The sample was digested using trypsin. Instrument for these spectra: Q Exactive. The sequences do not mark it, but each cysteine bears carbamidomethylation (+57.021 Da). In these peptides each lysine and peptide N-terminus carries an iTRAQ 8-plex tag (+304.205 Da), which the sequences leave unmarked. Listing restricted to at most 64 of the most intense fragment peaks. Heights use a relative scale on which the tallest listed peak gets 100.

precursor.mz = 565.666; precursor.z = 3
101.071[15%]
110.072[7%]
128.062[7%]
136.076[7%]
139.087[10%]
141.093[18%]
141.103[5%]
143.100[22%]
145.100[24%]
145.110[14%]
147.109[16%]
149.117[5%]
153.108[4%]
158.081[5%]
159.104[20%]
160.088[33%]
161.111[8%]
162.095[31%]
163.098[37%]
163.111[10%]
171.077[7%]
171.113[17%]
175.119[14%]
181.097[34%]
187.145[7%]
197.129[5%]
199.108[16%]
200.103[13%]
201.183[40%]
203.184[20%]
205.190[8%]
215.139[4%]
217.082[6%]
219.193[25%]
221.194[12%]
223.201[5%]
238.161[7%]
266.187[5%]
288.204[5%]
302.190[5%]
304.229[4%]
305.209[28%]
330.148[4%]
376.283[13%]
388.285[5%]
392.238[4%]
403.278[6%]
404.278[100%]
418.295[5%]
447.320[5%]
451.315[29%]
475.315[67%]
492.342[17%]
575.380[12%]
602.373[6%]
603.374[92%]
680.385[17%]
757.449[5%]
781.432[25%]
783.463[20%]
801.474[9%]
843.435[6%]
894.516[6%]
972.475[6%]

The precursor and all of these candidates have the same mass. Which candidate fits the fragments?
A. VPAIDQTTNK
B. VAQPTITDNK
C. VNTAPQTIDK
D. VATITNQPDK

VAQPTITDNK (B).

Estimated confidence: confident
Peak annotations:
mz,ion
451.315,y1
680.385,y3
781.432,y4
894.516,y5
404.278,b1
475.315,b2
603.374,b3
801.474,b5
783.463,b5-H2O
376.283,a1
447.320,a2
575.380,a3
101.071,Imm-Q
305.209,cleaved tag